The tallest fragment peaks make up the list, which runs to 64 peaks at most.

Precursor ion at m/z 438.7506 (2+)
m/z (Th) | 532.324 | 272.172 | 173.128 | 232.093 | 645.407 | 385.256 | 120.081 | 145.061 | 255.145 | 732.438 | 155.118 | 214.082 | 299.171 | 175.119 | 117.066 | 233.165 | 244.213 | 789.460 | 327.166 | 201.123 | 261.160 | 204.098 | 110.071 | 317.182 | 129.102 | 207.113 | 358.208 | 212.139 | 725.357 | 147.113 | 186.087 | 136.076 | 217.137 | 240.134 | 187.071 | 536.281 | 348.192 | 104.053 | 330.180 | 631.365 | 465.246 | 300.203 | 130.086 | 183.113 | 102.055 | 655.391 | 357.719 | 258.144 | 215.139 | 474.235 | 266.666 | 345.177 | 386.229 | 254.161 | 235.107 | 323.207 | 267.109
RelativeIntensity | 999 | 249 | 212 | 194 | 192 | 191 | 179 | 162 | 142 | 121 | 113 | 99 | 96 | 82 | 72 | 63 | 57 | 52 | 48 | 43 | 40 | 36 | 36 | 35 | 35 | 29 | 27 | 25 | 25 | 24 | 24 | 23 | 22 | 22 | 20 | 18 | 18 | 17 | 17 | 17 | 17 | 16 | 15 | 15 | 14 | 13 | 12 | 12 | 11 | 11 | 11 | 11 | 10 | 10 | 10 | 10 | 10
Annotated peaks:
m/z 117.066: a2+
m/z 120.081: Imm-F
m/z 145.061: b2+
m/z 173.128: SI-CO internal
m/z 175.119: y1+
m/z 183.113: SI-H2O internal
m/z 201.123: SI internal
m/z 204.098: a3+
m/z 214.082: b3-H2O+
m/z 232.093: b3+
m/z 233.165: IF-CO internal
m/z 240.134: GSI-H2O internal
m/z 254.161: y2-H2O+
m/z 255.145: y2-NH3+
m/z 258.144: GSI internal
m/z 261.160: IF internal
m/z 266.666: y4++
m/z 272.172: y2+
m/z 317.182: a4+
m/z 323.207: y5++
m/z 327.166: b4-H2O+
m/z 330.180: SIF-H2O internal
m/z 345.177: b4+
m/z 348.192: SIF internal
m/z 357.719: y6-H2O++
m/z 358.208: y6-NH3++
m/z 385.256: y3+
m/z 386.229: y7-H2O++
m/z 474.235: b5-H2O+
m/z 532.324: y4+
m/z 645.407: y5+
m/z 732.438: y6+
m/z 789.460: y7+
Candidates, best first:
1) SGSIFIPR: 99%
Mods: none; Molecular formula: C40H65N11O11; Monoisotopic mass: 875.4865 Da; Precursor error: +0.2 ppm; Intensity explained: 83%; Cleavages seen: 7 of 7; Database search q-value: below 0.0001; From protein: H(+)-transporting two-sector ATPase (EHI_043010, A0A8U0WNY3); Protein positions: 107-114; Stretches of unproven order: none

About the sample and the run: Species: Entamoeba histolytica HM-1:IMSS. DSP crosslinking, anti-HA agarose immunoprecipitation, HA-peptide elution; SP3 cleanup, reduction/alkylation, on-bead trypsin digestion; nanoLC C18 reverse-phase, Orbitrap Fusion Lumos DDA with HCD; Mascot/Scaffold search. Experimental condition: strain: HM-1:IMSS; material: trophozoites; genotype: empty vector (pEhEx-HA mock); treatment: DSP crosslinking; medium: BIS medium; extract: anti-HA co-immunoprecipitation eluate. Cleavage enzyme: trypsin. Acquired on Orbitrap Fusion Lumos.